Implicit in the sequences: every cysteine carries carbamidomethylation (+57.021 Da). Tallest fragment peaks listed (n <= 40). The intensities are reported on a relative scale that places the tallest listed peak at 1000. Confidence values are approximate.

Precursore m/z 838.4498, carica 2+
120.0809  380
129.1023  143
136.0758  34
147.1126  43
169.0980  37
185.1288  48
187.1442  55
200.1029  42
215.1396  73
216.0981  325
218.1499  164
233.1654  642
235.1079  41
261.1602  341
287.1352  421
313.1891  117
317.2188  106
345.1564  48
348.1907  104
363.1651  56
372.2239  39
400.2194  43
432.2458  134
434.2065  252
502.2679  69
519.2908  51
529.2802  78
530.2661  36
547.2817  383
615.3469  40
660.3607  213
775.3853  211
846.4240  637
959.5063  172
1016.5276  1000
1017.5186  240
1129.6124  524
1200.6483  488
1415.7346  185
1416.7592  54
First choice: IFSQALGIADLDDVAK
Confidence in the match: high, 99%
Modified residues: none
Chemical formula: C75H122N18O25
Calculated mass: 1674.8829 Da
Precursor error: +1.3 ppm
Explained intensity: 89%
Protein: Thiamine-monophosphate kinase (thiL, A0A060HQF6)
Peak labels:
- 120.0809: immonium F
- 129.1023: y1-18
- 147.1126: y1
- 185.1288: int. AL
- 200.1029: int. QA
- 216.0981: int. SQ
- 218.1499: y2
- 233.1654: a2
- 235.1079: int. FS
- 261.1602: b2
- 287.1352: int. SQA
- 313.1891: int. QAL
- 317.2188: y3
- 345.1564: int. FSQ-18
- 348.1907: b3
- 363.1651: int. FSQ
- 400.2194: int. SQAL
- 432.2458: y4
- 434.2065: int. FSQA
- 519.2908: a5
- 529.2802: b5-18
- 530.2661: b5-17
- 547.2817: b5
- 775.3853: y7
- 846.4240: y8
- 959.5063: y9
- 1016.5276: b10
- 1129.6124: b11
- 1200.6483: y12
- 1415.7346: y14

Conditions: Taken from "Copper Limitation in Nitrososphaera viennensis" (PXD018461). This one is from Nitrososphaera viennensis EN76. Sample details: strain: EN76; material: cells; treatment: copper limitation (TETA chelator); time: 13 days; extract: TRIzol protein extract. Proteins were cut into peptides with trypsin. The spectra were recorded on Q Exactive Plus. The peak lists were processed by MaxQuant, which moves fragments of known charge to their 1+ m/z.